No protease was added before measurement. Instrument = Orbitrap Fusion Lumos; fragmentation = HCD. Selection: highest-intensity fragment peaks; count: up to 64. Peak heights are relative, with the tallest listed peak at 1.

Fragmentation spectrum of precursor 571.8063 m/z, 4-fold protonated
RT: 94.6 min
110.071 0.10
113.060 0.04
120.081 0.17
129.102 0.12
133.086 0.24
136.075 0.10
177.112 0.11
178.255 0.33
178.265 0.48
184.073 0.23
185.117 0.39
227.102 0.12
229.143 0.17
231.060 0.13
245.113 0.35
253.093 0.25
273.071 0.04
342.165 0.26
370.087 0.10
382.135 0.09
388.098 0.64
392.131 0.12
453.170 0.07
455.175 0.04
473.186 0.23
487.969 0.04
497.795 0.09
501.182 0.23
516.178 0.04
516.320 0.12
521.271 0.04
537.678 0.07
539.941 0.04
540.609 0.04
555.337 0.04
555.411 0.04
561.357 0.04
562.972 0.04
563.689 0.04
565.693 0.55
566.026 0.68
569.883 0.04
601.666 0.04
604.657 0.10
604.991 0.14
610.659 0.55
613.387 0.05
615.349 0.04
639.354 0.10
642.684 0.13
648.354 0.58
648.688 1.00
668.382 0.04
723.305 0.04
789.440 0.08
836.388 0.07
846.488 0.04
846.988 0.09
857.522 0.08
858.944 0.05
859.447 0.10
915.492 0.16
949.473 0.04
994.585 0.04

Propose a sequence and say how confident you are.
{"DHEAVNGILHFIDRVLLPPE": "99%"}

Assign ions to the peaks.
245.11: y2, 342.17: y3, 253.09: b2, 382.14: b3, 453.17: b4, 723.31: b7, 836.39: b8, 949.47: b9, 539.94: b14^3+, 858.94: b15^2+, 915.49: b16^2+, 610.66: b16^3+, 648.35: b17^3+, 227.10: y2-H2O, 110.07: Imm-H, 120.08: Imm-F, 648.69: b17^3+ iso1, 859.45: b15^2+ iso1

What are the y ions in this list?
y2 and y3.

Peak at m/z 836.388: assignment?
m/z 836.388 is b8: the first 8 residues (DHEAVNGI), charge 1+.

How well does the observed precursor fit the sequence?
The calculated m/z is 571.8076, so the error is -2.2 ppm.

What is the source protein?
Stabilin-1 (STAB1, Q9NY15), residues 1693 to 1712.